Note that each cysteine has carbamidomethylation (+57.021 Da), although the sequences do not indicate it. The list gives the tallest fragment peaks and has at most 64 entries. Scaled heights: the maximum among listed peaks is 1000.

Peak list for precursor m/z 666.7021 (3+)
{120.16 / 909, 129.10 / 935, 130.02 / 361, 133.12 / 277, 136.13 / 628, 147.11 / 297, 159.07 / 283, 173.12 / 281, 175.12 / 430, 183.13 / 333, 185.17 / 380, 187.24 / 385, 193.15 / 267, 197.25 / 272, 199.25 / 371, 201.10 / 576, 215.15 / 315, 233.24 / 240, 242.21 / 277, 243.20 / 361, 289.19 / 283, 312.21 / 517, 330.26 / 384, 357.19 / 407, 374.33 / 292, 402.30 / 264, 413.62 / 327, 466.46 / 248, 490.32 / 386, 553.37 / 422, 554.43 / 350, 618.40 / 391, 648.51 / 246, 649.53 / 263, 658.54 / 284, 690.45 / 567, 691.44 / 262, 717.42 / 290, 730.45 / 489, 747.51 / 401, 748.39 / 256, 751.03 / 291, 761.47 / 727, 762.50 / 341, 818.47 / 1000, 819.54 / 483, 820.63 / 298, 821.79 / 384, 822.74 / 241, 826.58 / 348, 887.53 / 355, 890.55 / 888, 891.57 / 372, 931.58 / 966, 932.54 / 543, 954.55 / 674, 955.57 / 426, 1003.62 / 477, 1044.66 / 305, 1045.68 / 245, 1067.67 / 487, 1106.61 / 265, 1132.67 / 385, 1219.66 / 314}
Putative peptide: KLDPVICQIIAEEDKVK
Probability: 99%
Elemental formula: C88H152N22O28S
Precursor error: -1.1 ppm
Matched intensity: 38%
Protein: GST C-terminal domain-containing protein (A0A913XD48)
Residues: 30-46
Order taken from the database: K1-L2, P4-V5, I6-C7, E13-D14, K15-V16
Fragment matches:
147.11: y1
374.33: y3
618.40: y5
747.51: y6
818.47: y7
931.58: y8
466.46: y8^2+
1044.66: y9
821.79: y14^2+
242.21: b2
357.19: b3
553.37: b5
826.58: b7
954.55: b8
1067.67: b9
129.10: y1-18
648.51: b6-18
649.53: b6-17
819.54: y7 M+1
932.54: y8 M+1
955.57: b8 M+1
1045.68: y9 M+1

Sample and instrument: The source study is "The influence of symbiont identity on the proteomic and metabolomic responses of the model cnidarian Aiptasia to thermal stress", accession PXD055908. The biological material was derived from Exaiptasia diaphana. Experimental condition: material: host tissue fraction (symbionts removed). The protein sample was treated with trypsin for digestion. Run on Orbitrap Fusion Lumos, fragmented with HCD. Fragment tolerance: 0.5 m/z.